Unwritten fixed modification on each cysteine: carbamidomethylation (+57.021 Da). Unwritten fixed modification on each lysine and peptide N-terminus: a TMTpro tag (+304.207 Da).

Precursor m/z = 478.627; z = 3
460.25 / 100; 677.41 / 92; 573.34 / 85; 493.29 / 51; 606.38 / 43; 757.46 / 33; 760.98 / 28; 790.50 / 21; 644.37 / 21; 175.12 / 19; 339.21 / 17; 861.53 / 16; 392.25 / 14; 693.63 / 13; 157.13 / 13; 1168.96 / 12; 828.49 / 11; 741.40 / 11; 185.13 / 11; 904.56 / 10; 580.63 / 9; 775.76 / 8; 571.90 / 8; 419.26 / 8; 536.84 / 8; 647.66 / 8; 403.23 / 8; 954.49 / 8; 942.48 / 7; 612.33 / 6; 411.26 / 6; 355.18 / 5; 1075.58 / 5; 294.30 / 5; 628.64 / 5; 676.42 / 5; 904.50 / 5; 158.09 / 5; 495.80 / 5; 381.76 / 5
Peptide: STIALALGVER - 0.99
Theoretical neutral mass: 1432.8574 Da | Share of listed intensity explained: 72% | Bonds covered: 9 of 10 | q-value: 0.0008 | Observed mass: 1432.859 Da
Peaks accounted for:
y1 175.12
y3 403.23
y4 460.25
y5 573.34
y6 644.37
y7 757.46
y8 828.49
b1 392.25
b2 493.29
b3 606.38
b4 677.41
b5 790.50
b6 861.53
y1-NH3 158.09
IA-CO internal 157.13
IA internal 185.13

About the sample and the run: The sample was taken from Homo sapiens. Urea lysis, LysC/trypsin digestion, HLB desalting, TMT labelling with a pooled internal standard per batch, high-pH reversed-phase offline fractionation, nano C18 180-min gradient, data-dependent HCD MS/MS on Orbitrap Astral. The sample: run type: fraction series; material: spinal cord tissue; extract: high-pH reversed-phase peptide fraction; fraction: 05. Cleaved with trypsin. Spectra were recorded on Orbitrap Astral using HCD fragmentation.